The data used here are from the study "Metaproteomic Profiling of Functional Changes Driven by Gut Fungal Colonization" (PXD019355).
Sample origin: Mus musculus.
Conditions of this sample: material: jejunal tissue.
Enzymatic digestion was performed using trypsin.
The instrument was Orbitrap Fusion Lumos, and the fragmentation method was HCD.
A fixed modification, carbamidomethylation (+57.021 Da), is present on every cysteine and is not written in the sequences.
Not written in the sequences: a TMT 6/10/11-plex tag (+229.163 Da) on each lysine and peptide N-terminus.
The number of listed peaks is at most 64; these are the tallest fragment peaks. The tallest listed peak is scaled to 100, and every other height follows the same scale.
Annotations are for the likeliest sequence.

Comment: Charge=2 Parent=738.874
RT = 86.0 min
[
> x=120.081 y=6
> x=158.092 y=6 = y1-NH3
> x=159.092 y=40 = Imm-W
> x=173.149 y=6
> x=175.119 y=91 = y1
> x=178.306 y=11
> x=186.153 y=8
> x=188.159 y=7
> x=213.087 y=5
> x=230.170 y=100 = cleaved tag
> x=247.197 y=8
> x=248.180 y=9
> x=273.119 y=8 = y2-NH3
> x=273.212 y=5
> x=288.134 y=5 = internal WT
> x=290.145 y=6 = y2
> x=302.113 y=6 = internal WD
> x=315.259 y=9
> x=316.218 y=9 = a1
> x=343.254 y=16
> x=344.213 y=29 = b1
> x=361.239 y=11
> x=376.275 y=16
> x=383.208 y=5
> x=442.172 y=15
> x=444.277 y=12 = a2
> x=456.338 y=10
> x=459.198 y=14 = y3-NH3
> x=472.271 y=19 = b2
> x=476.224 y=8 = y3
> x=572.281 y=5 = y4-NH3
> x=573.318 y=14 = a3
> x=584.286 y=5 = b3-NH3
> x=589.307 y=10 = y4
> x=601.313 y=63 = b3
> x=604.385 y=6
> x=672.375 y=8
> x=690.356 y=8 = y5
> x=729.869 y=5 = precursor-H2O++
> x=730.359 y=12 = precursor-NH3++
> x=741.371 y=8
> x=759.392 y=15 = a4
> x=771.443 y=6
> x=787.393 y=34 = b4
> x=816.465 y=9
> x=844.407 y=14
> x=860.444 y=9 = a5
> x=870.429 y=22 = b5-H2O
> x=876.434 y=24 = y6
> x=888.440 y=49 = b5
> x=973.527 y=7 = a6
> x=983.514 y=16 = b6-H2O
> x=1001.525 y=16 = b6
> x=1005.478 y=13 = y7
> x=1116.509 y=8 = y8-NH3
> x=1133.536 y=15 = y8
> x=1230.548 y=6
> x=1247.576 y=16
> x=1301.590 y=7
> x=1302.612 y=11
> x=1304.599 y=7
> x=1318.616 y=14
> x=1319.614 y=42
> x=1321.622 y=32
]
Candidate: NQEWTLWDR (prob. 0.99)
Explained intensity: 68% | Protein: Ubiquitin-like modifier-activating enzyme 1 (Uba1, Q02053) | Residues: 949-957 | Species: Mus musculus | Peptide ends: one end was not made by the enzyme | Stretches of unproven order: none